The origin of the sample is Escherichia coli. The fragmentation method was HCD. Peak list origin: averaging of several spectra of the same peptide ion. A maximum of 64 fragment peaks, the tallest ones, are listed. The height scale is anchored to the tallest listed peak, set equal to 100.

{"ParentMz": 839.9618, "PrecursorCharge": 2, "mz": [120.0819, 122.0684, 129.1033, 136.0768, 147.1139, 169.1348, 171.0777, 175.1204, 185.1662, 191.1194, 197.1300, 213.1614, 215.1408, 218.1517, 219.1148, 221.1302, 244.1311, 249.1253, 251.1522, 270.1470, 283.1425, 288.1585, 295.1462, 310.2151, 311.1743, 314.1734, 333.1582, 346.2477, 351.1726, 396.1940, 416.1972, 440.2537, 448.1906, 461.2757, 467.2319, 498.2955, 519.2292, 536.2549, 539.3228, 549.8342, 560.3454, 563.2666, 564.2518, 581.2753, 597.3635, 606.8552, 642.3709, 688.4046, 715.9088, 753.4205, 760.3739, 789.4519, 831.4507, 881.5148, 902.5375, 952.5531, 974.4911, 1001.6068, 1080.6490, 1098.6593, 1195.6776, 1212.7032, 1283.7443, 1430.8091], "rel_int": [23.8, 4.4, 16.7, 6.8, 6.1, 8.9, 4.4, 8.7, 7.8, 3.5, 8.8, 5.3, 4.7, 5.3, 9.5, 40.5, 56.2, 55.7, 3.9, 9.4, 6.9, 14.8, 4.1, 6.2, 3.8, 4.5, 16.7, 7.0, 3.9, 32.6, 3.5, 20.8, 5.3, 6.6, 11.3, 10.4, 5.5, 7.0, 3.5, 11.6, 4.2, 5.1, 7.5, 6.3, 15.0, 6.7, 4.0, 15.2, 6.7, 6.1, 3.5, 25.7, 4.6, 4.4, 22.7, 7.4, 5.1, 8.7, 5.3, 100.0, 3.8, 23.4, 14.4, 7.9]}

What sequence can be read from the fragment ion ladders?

Since the precursor at m/z 839.9618 has charge 2+, its neutral mass is 1677.909 Da.

From a start of water plus a proton (19.018), the y ions read from the C-terminal end:
y1 147.1139: +128.0961 = K
y2 218.1517: +71.0378 = A
y3 346.2477: +128.0960 = K
y4 461.2757: +115.0280 = D
y5 560.3454: +99.0697 = V
y(n) 688.4046: +128.0592 = a gap consistent with Q, or A + G
y(n) 789.4519: +101.0473 = T
y(n) 902.5375: +113.0856 = L/I
y(n) 1001.6068: +99.0693 = V
y(n) 1098.6593: +97.0525 = P
y(n) 1212.7032: +114.0439 = N
y(n) 1283.7443: +71.0411 = A
y(n) 1430.8091: +147.0648 = F
Gap between the last y ion and the whole peptide (MH+): 248.11 = a gap consistent with F + T

b ions, from the N-terminus, starting at a proton (1.007):
b2 249.1253: +248.1180 = a gap consistent with F + T
b3 396.1940: +147.0687 = F
b4 467.2319: +71.0379 = A
b5 581.2753: +114.0434 = N

Reading, N- to C-terminus: [248.1180]FANPVLT[128.0592]VDKAK (unresolved stretches are given as masses). Mass does not tell L from I, so L stands for either.

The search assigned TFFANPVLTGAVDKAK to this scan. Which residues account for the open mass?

248.1180 = TF (calculated 248.116)
128.0592 = GA (calculated 128.059)
The peptide's calculated mass is 1677.909 Da.

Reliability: 99%
Peaks accounted for: imm. F = 120.0819, y1-H2O = 129.1033, y1 = 147.1139, internal-PV-CO = 169.1348, internal-VL-CO = 185.1662, internal-FA-CO = 191.1194, internal-PV = 197.1300, internal-VL = 213.1614, internal-LT = 215.1408, y2 = 218.1517, internal-FA = 219.1148, a2 = 221.1302, internal-DK = 244.1311, b2 = 249.1253, internal-ANP = 283.1425, internal-FF = 295.1462, internal-PVL = 310.2151, internal-NPV = 311.1743, internal-FAN = 333.1582, y3 = 346.2477, b3 = 396.1940, y4 = 461.2757, b4 = 467.2319, internal-PVLTGA = 539.3228, y11++ = 549.8342, y5 = 560.3454, b5-H2O = 563.2666, b5-NH3 = 564.2518, b5 = 581.2753, y12++ = 606.8552, y13++ = 642.3709, y7 = 688.4046, y14++ = 715.9088, b7-NH3 = 760.3739, y8 = 789.4519, p-NH3++ = 831.4507, y9 = 902.5375, y10 = 1001.6068, y11-H2O = 1080.6490, y11 = 1098.6593, y12-NH3 = 1195.6776, y12 = 1212.7032, y13 = 1283.7443, y14 = 1430.8091